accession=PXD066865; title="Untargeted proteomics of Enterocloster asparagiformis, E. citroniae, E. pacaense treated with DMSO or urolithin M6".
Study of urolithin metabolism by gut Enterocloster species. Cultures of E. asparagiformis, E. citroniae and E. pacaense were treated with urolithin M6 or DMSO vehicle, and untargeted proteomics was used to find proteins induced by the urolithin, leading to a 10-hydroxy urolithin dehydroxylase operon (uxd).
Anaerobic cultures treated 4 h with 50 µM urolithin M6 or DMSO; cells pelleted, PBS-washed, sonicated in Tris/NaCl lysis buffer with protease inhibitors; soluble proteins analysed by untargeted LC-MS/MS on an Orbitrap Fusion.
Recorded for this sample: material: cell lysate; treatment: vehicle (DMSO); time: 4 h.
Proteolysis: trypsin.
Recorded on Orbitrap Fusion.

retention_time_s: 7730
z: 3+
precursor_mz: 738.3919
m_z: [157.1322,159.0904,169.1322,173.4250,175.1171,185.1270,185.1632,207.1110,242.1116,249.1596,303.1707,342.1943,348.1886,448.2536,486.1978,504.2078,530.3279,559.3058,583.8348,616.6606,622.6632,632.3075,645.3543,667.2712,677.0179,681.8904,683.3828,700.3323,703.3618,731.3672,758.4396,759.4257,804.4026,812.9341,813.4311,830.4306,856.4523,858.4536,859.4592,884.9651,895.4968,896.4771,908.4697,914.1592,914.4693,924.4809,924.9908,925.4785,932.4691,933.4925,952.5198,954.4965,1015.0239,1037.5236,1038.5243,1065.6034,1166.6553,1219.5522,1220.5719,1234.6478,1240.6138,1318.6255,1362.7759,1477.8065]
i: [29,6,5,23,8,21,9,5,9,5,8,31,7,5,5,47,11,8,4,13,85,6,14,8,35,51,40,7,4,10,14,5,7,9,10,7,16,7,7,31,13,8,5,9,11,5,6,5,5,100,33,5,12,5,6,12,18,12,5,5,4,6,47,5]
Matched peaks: 933.49 y(17)^2, 622.66 y(17)^3, 681.89 y(12)^2, 504.21 internal PGSFD, 1362.78 y(12), 677.02 y(18)^3, 952.52 y(8), 884.97 y(16)^2, 157.13 a(2), 185.13 b(2), 1166.66 y(10), 856.45 y(15)^2, 645.35 y(5), 758.44 y(6), 895.50 y(7), 1065.60 y(9), 1015.02 y(18)^2, 530.33 y(4), 813.43 y(14)^2 iso1, 812.93 y(14)^2, 242.11 internal PGS, 175.12 y(1), 348.19 b(3), 924.99 y(17)-H2O^2 iso1, 448.25 y(7)^2, 1477.81 y(13), 924.48 y(17)-H2O^2, 583.83 y(10)^2
Proposed sequence: AIYPGSFDPVTLGHLDIIER - 0.99
Modified residues: none
Elemental formula: C102H157N25O30
Precursor mass error: +0.5 ppm
Explained intensity: 67%
Backbone bonds with an ion: 15 of 19
Source protein: Phosphopantetheine adenylyltransferase (CLOSTASPAR_02794, C0D0K8)
Protein positions: 4-23
Protein's organism: [Clostridium] asparagiforme
Order not shown by the fragments: A1-I2, P9-V10, I17-E19